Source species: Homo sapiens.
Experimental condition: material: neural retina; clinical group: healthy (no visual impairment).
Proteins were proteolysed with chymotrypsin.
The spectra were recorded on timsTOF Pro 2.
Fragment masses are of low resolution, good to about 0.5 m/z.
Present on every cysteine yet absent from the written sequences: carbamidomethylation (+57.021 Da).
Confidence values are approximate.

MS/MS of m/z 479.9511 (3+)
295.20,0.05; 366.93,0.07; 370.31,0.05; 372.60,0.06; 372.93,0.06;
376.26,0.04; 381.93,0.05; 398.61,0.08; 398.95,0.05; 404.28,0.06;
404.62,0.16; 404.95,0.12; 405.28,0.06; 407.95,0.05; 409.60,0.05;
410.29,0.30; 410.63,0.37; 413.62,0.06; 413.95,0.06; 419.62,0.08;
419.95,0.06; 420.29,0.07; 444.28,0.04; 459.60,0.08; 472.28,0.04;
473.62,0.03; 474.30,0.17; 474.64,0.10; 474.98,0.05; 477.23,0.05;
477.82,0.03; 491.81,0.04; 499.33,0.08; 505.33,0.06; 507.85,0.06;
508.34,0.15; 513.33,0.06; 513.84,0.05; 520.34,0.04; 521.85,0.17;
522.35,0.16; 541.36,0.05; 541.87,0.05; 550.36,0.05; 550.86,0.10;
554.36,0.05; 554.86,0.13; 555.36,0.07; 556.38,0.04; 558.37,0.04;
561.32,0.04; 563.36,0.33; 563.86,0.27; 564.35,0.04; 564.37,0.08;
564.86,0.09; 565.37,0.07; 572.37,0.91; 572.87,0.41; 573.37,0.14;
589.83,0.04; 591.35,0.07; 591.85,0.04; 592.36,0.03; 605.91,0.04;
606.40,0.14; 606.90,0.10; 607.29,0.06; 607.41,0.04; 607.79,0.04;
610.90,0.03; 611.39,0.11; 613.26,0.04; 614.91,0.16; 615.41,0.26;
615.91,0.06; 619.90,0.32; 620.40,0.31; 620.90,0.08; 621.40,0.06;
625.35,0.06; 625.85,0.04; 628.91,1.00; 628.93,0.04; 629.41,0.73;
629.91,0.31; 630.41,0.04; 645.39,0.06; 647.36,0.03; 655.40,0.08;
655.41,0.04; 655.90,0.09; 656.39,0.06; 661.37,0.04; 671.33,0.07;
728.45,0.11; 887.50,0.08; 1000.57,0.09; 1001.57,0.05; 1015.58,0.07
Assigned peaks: 295.20 y2; 370.31 b3; 728.45 b6; 521.85 b9++; 572.37 b10++; 628.91 b11++; 563.36 b10-H2O++; 619.90 b11-H2O++; 474.30 precursor-H2O+++
Interpretation: KKISRDKSVTIY
Posterior probability: 0.99
Calculated monoisotopic mass: 1436.8351 Da
Mass error: -2.5 ppm
Explained intensity: 27%
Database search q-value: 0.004
Organism: Homo sapiens
Neutral mass: 1436.831 Da